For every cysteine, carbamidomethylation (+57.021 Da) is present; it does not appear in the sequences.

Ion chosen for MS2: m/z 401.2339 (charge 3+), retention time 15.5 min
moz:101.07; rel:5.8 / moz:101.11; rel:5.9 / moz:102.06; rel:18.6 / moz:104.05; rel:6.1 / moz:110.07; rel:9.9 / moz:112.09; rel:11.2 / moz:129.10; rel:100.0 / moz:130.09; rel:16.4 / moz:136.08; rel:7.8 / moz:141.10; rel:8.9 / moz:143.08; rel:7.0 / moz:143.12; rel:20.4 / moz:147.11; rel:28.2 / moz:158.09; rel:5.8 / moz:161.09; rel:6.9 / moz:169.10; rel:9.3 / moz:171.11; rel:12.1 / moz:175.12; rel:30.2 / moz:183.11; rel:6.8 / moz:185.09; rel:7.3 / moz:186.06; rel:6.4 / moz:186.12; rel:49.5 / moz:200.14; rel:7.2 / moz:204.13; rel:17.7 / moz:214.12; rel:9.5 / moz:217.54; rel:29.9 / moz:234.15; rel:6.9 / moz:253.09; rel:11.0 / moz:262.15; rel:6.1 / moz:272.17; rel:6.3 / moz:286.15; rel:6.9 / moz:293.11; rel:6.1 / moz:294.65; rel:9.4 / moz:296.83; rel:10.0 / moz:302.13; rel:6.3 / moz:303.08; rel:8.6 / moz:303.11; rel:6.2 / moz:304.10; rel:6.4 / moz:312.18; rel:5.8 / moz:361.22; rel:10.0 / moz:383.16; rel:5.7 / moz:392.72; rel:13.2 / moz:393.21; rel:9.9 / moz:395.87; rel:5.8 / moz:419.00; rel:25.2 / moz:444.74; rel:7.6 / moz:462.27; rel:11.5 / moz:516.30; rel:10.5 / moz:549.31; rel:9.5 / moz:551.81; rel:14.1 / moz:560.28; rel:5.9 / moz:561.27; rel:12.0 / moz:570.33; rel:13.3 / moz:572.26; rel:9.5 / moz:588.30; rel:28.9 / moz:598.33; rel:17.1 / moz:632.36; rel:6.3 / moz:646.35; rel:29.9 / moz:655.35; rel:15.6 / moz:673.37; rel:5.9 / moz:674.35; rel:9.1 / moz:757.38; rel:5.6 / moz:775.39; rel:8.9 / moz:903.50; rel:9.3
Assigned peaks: 175.12: y1 | 262.15: y2 | 361.22: y3 | 462.27: y4 | 646.35: y6 | 775.39: y7 | 903.50: y8 | 516.30: y9++ | 551.81: y10++ | 171.11: b2 | 158.09: y1-NH3 | 757.38: y7-H2O | 141.10: b3-H2O++ | 143.12: a2 | 101.11: imm(K) | 102.06: imm(E) | 112.09: imm(R-NH3)
Ranking:
* VAKKEPSTVSR - 0.99
Mods: none | Chemical formula: C51H92N16O17 | Calculated mass: 1200.6826 Da | Precursor error: -2.3 ppm | Share of listed intensity explained: 26% | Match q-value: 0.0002 | Organism: Homo sapiens

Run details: The sample originates from Homo sapiens. Proteins were cut into peptides with trypsin. Acquisition: HCD on Q Exactive HF.